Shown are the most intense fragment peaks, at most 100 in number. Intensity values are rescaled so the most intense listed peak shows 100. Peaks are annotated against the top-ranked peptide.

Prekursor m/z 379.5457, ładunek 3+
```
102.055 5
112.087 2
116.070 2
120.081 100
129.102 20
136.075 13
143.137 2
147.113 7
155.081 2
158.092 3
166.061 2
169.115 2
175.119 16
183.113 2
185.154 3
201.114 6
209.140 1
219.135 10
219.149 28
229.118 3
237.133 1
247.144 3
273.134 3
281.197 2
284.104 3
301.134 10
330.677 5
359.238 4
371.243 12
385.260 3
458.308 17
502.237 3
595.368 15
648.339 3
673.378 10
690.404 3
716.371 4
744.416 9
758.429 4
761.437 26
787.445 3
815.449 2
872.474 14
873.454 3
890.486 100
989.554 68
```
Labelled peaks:
175.119	y1
371.243	y3
690.404	y5
761.437	y6
890.486	y7
989.554	y8
247.144	b2
158.092	y1-NH3
673.378	y5-NH3
744.416	y6-NH3
872.474	y7-H2O
873.454	y7-NH3
219.149	a2
229.118	VE internal
102.055	Imm-E
112.087	Imm-R-NH3
120.081	Imm-F
136.075	Imm-Y
Top hit: FVEAYRPVR
ID confidence: firm, 99%
Lower-ranked matches: none
PTMs: none; Molecular formula: C53H81N15O13; Precursor error: +1.3 ppm; Explained intensity: 75%; Bonds covered: 6 of 8; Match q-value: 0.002; Observed mass: 1135.615 Da; Termini: one end was not made by the enzyme; Residues the ladder does not order: Y5-R6, P7-V8

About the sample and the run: Enzymatic digestion was performed using trypsin.